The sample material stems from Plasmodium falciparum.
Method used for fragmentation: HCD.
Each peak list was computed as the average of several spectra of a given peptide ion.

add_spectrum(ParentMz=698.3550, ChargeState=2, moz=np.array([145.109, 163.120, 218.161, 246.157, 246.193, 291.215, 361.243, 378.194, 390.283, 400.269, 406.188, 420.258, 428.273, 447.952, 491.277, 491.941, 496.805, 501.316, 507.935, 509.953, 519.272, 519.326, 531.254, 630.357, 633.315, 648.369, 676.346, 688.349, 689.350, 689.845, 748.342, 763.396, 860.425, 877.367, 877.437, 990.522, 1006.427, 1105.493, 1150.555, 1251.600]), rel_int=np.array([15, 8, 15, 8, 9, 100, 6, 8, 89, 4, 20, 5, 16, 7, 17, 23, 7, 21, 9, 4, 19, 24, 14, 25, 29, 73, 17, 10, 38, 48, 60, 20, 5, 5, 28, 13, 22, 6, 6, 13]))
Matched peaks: {"291.215": "y1", "390.283": "y2", "519.326": "y3", "648.369": "y4", "763.396": "y5", "877.437": "y6", "990.522": "y7", "1150.555": "y8", "246.157": "b1", "406.188": "b2", "519.272": "b3", "633.315": "b4", "748.342": "b5", "1006.427": "b7", "1105.493": "b8", "501.316": "y3-18", "630.357": "y4-18", "218.161": "a1", "378.194": "a2", "491.277": "a3", "689.350": "parent-18^2", "689.845": "parent-17^2", "145.109": "tag ion"}
First choice: [+144.1021]-TC[+57.0215]LNDEEVK[+144.1021]
Confidence: high, 99%
PTMs: an iTRAQ 4-plex tag on the N-terminus, carbamidomethylation on C2 and an iTRAQ 4-plex tag on K9
Calculated mass: 1394.6955 Da
Share of listed intensity explained: 81%
Stretches of unproven order: none